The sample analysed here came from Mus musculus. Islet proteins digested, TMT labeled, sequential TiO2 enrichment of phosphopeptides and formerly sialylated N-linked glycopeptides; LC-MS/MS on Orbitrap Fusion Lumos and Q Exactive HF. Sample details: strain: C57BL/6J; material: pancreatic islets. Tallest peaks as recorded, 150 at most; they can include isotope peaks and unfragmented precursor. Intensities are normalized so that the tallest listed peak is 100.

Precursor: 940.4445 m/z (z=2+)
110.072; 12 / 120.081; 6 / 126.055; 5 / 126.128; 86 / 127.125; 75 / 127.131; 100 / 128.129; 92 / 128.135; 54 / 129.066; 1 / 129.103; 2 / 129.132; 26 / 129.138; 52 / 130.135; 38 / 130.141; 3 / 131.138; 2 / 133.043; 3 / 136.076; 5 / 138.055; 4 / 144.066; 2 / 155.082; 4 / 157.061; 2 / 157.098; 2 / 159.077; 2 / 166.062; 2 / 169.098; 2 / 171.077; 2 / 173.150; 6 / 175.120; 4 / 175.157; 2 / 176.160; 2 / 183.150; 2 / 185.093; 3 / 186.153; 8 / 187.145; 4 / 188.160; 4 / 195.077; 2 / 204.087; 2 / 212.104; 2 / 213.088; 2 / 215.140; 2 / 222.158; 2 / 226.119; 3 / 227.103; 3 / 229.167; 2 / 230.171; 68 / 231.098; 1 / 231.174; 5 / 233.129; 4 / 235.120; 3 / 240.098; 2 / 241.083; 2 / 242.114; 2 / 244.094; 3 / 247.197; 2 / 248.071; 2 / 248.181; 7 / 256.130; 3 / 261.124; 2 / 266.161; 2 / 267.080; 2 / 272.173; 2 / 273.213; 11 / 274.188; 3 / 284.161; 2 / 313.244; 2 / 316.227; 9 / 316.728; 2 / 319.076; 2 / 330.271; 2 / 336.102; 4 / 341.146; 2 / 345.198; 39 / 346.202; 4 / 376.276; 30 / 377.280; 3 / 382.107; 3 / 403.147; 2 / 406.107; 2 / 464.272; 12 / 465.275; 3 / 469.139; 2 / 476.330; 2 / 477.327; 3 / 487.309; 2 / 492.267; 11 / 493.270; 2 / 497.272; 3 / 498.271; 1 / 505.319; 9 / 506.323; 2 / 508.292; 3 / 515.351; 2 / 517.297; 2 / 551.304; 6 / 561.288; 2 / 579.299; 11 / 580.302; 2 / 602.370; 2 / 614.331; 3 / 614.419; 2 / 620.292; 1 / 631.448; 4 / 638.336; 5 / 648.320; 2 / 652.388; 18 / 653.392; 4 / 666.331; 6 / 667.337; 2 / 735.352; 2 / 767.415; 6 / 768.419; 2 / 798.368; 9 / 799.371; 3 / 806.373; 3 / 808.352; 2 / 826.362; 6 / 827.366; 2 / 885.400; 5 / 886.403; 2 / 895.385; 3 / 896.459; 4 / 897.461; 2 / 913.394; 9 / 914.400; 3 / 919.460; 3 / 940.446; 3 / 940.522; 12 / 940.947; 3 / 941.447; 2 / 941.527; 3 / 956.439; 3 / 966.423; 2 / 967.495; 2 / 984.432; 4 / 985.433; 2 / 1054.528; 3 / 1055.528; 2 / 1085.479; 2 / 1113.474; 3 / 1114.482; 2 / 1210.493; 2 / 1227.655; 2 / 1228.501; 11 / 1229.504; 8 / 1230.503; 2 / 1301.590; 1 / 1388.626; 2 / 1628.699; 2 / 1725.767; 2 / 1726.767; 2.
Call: [+229.1629]-N[+0.9840]FSSC[+57.0215]SAEDFEK[+229.1629], very high, 99%
Mods: a TMT 6/10/11-plex tag on the N-terminus, deamidation on N1, carbamidomethylation on C5 and a TMT 6/10/11-plex tag on K12
Theoretical neutral mass: 1878.8711 Da
Matched intensity: 79%
Backbone bonds with an ion: 11 of 11
Protein's organism: Mus musculus
Order not fixed by the main ion series: none
Fragment ions: y1 at 376.276 | y2 at 505.319 | y3 at 652.388 | y4 at 767.415 | y5 at 896.459 | y6 at 967.495 | y7 at 1054.528 | y9 at 1301.590 | y10 at 1388.626 | b1 at 345.198 | b2 at 492.267 | b3 at 579.299 | b4 at 666.331 | b5 at 826.362 | b6 at 913.394 | b7 at 984.432 | b8 at 1113.474 | b9 at 1228.501 | y2-H2O at 487.309 | b3-H2O at 561.288 | b4-H2O at 648.320 | b5-H2O at 808.352 | b6-H2O at 895.385 | b7-H2O at 966.423 | b9-H2O at 1210.493 | a2 at 464.272 | a3 at 551.304 | a4 at 638.336 | a5 at 798.368 | a6 at 885.400 | a7 at 956.439 | a8 at 1085.479 | prec++ at 940.446 | internal SA at 159.077 | internal SC[+57.0215] at 248.071 | internal SAED at 403.147 | imm. F at 120.081 | imm. C(cam) at 133.043 | whole tag at 230.171 | reporter ion at 126.128 | reporter ion at 127.125 | reporter ion at 127.131 | reporter ion at 128.129 | reporter ion at 128.135 | reporter ion at 129.132 | reporter ion at 129.138 | reporter ion at 130.135 | reporter ion at 130.141 | reporter ion at 131.138 | whole tag M+1 at 231.174 | b1 M+1 at 346.202 | y1 M+1 at 377.280 | a2 M+1 at 465.275 | b2 M+1 at 493.270 | y2 M+1 at 506.323 | b3 M+1 at 580.302 | y3 M+1 at 653.392 | b4 M+1 at 667.337 | y4 M+1 at 768.419 | a5 M+1 at 799.371 | b5 M+1 at 827.366 | a6 M+1 at 886.403 | y5 M+1 at 897.461 | b6 M+1 at 914.400 | prec++ M+1 at 940.947 | prec++ M+2 at 941.447 | b7 M+1 at 985.433 | y7 M+1 at 1055.528 | b8 M+1 at 1114.482 | b9 M+1 at 1229.504 | b9 M+2 at 1230.503